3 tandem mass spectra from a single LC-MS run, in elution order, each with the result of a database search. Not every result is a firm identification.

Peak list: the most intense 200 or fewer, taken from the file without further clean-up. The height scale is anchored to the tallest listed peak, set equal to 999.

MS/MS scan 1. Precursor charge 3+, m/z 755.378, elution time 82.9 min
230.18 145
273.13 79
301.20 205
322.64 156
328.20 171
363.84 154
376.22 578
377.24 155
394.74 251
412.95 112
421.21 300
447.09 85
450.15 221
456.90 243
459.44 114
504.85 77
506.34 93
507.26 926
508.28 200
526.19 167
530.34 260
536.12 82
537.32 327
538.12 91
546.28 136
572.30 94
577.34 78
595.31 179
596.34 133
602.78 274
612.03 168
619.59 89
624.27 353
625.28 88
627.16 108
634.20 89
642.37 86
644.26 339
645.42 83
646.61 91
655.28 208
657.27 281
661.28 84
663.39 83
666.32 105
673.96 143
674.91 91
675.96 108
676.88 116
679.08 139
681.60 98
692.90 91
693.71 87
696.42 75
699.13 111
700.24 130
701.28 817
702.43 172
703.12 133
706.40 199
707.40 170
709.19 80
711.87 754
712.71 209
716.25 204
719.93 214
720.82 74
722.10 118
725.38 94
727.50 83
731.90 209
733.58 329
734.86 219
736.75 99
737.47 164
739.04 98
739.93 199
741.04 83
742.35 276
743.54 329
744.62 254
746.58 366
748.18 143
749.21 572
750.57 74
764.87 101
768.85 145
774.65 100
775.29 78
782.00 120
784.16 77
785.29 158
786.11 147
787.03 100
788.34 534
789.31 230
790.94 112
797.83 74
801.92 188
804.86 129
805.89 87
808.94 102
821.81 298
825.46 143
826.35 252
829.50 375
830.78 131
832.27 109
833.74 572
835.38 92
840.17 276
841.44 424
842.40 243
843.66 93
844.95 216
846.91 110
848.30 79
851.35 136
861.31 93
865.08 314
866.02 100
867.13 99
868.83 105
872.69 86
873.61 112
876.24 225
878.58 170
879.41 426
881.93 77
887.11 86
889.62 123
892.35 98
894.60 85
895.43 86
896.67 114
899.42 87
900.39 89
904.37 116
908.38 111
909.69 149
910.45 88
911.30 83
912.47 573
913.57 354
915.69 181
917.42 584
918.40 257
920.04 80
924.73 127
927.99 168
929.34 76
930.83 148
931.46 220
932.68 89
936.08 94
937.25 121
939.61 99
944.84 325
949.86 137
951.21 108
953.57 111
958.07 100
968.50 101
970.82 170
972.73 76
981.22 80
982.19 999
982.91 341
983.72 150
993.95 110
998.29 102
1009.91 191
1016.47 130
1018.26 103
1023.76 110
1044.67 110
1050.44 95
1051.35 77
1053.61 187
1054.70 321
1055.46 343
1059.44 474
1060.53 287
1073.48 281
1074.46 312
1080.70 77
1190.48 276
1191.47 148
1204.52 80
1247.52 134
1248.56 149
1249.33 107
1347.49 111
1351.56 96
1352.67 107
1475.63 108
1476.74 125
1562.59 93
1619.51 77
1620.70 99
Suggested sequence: (tmt)-APQEADAFMGVESGHMK(tmt) at M+1
How sure: 99%
Peaks accounted for: 982.19 y16²⁺, 507.26 y2, 701.28 y4, 711.87 y11²⁺, 917.42 y6, 376.22 y1, 912.47 b7, 749.21 prec-H2O³⁺, 788.34 y5, 1059.44 b8, 841.44 b6, 913.57 b7 isotope, 624.27 b10²⁺, 644.26 y3, 537.32 y8²⁺, 944.84 b16²⁺, 1060.53 b8 isotope, 1073.48 y8, 1190.48 b9, 602.78 y9²⁺, 530.34 b8²⁺, 918.40 y6 isotope, 842.40 b6 isotope, 789.31 y5 isotope, 655.28 b4, 301.20 b1, 702.43 y4 isotope, 526.19 b3, 377.24 y1 isotope, 1191.47 b9 isotope, 673.96 b11²⁺, 1247.52 b10, 1016.47 y7, 804.86 y13²⁺, 782.00 b13²⁺, 1475.63 b12, 1351.56 y10, 1562.59 b13, 900.39 y6-NH3, 899.42 y6-H2O, 895.43 b7-NH3, 645.42 y3 isotope, 1204.52 y9, 273.13 a1

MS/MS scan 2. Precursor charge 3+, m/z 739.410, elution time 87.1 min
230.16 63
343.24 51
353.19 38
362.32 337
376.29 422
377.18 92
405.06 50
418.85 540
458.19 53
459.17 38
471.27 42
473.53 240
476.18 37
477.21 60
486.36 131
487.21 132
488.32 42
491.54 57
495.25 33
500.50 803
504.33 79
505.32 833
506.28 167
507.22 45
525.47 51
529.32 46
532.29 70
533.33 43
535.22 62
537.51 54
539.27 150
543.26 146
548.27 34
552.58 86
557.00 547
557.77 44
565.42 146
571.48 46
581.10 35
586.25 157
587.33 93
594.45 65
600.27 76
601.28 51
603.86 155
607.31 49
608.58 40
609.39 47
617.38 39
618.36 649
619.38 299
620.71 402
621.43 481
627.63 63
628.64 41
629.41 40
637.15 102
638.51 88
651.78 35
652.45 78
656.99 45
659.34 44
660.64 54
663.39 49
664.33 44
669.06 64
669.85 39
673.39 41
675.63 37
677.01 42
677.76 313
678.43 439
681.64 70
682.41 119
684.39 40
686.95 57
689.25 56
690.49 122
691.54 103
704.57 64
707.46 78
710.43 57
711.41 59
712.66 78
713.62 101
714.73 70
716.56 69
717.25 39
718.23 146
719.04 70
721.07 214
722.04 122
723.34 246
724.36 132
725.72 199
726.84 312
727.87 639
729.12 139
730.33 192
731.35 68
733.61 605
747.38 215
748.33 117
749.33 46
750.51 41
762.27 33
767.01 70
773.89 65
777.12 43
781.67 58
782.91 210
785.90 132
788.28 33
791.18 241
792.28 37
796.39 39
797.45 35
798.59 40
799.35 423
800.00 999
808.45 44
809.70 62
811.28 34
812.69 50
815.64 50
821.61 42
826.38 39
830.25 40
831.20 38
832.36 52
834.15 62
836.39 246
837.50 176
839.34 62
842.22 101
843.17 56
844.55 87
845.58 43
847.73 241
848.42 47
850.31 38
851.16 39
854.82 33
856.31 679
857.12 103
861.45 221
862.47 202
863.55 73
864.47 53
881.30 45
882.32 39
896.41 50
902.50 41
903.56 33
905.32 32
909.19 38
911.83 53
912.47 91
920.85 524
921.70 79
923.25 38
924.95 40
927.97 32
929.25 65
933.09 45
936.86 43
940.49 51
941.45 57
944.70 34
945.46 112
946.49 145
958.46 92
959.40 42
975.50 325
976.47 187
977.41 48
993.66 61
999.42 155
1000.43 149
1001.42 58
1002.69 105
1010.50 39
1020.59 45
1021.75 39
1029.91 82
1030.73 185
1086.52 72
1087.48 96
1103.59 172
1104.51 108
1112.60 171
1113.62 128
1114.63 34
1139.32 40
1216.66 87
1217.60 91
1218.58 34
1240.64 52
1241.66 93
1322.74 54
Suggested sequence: (tmt)-NLEHLYLQNNEIEK(tmt) at M+1
How sure: 90%
Peaks accounted for: 505.32 y2, 500.50 b6²⁺, 856.31 b12²⁺, 618.36 y3, 557.00 b7²⁺, 418.85 b5²⁺, 920.85 b13²⁺, 799.35 b11²⁺, 376.29 y1, 620.71 b8²⁺, 362.32 b4²⁺, 975.50 y6, 677.76 b9²⁺, 619.38 y3 isotope, 836.39 b5, 723.34 b4, 861.45 y5, 747.38 y4, 976.47 y6 isotope, 1103.59 y7, 1112.60 b7, 506.28 y2 isotope, 586.25 b3, 999.42 b6, 724.36 b4 isotope, 1113.62 b7 isotope, 690.49 y9²⁺, 748.33 y4 isotope, 1104.51 y7 isotope, 377.18 y1 isotope, 958.46 y6-NH3, 1216.66 y8, 552.58 y7²⁺, 1240.64 b8, 959.40 y6-NH3 isotope

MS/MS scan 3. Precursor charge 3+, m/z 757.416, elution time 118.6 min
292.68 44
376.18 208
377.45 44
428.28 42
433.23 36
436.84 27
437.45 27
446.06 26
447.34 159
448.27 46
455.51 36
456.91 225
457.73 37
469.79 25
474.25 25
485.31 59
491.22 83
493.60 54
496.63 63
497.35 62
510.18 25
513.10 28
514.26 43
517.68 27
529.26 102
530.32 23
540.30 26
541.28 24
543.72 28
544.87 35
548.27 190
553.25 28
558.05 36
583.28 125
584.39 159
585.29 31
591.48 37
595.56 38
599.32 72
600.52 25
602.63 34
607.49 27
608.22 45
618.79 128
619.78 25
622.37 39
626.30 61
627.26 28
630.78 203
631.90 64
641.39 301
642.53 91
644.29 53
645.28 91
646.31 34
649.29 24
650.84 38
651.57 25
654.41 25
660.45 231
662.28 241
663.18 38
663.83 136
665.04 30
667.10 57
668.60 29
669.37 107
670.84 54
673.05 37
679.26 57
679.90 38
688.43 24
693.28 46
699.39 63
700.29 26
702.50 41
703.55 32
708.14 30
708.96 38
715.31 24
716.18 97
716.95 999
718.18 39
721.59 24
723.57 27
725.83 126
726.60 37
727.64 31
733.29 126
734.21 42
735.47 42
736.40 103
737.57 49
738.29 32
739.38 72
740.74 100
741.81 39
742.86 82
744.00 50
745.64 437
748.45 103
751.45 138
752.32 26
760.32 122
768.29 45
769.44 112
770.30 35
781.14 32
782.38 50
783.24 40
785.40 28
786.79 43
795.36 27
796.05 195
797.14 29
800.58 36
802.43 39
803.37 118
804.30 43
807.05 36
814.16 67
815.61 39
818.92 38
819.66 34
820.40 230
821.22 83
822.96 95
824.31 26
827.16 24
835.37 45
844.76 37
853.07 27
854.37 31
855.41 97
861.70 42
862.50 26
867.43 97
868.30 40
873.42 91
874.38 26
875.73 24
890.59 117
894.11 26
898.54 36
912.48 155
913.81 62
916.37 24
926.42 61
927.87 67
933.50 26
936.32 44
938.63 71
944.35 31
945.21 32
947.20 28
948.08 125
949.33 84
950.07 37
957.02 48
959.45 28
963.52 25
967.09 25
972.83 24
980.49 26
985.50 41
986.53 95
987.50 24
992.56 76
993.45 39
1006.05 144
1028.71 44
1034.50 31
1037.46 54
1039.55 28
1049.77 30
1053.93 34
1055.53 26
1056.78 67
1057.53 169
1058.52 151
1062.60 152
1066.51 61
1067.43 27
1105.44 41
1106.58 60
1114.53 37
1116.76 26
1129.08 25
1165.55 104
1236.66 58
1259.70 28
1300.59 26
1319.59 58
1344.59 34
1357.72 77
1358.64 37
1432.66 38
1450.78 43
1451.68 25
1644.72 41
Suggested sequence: (tmt)-DQASQ(deam)LLAGTEATLGHAK(tmt)
How sure: 65%
Close rivals: (tmt)-DQ(deam)ASQLLAGTEATLGHAK(tmt) [30%]
Peaks accounted for (first sequence): 641.39 y4, 820.40 y14²⁺, 376.18 y1, 1057.53 b8, 584.39 y3, 447.34 y2, 912.48 b16²⁺, 751.45 prec-H2O³⁺, 663.83 b11-H2O²⁺, 948.08 b17²⁺, 760.32 b5, 890.59 y16-H2O²⁺, 736.40 y5-H2O, 529.26 b8²⁺, 855.41 b6-H2O or y6, 986.53 b7, 873.42 b6, 642.53 y4 isotope, 737.57 y5-H2O isotope, 448.27 y2 isotope, 1114.53 b9, 1344.59 b11, 585.29 y3 isotope, 1055.53 y8, 874.38 b6 isotope, 987.50 b7 isotope

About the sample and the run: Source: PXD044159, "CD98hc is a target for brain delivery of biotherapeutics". Species: Homo sapiens. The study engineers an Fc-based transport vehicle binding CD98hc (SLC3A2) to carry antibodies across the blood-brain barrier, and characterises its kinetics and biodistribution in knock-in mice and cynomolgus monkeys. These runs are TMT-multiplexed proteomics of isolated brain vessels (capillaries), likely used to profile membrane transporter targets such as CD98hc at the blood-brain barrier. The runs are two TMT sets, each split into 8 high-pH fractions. The digest was prepared with trypsin. Acquisition details: instrument Orbitrap Fusion, fragmentation CID. Fragment masses are of low resolution, good to about 0.5 m/z.